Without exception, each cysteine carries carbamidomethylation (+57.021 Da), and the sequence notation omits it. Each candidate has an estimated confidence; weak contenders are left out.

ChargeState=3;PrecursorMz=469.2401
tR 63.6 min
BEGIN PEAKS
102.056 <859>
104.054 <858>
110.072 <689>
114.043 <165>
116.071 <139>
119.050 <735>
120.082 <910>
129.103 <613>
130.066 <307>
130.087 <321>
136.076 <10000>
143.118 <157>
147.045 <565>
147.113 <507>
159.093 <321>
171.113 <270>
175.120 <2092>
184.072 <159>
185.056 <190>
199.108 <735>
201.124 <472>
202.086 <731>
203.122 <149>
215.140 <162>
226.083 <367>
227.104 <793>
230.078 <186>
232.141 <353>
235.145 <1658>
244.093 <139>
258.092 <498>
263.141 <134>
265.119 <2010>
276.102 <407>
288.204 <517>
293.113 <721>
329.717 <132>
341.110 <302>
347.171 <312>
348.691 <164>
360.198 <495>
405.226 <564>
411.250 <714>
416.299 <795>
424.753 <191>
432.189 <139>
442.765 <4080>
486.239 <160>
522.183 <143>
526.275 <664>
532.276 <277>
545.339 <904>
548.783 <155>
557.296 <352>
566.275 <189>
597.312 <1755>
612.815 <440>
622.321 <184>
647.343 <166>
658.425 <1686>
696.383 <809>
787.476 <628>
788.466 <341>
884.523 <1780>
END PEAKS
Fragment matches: {"175.120": "y1 +R", "288.204": "y2 +I", "416.299": "y3 +K", "545.339": "y4 +E", "658.425": "y5 +L", "329.717": "y5(2+)", "787.476": "y6 +E", "884.523": "y7 +P", "442.765": "y7(2+)", "557.296": "y9(2+) +ND", "293.113": "b2 +YE", "522.183": "b4 +ND", "548.783": "y9-NH3(2+)", "612.815": "y10-H2O(2+)", "265.119": "a2", "199.108": "int PE-CO", "226.083": "int EN-H2O", "227.104": "int PE", "230.078": "int ND", "244.093": "int EN", "102.056": "immonium E", "136.076": "immonium Y"}
ID: YENDPELEKIR - 0.99
Mods: none | Precursor mass error: +7.1 ppm | Intensity explained: 61% | Cleavages seen: 8 of 10 | From protein: Acireductone dioxygenase (ADI1, Q9BV57) | Organism: Homo sapiens | Observed mass: 1404.698 Da

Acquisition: This one is from Homo sapiens. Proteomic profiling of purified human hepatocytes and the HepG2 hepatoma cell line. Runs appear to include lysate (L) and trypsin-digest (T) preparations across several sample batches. Conditions of this sample: method: Q Exactive, LC-MS/MS. Proteins were digested with trypsin. Peptide fragmentation: HCD.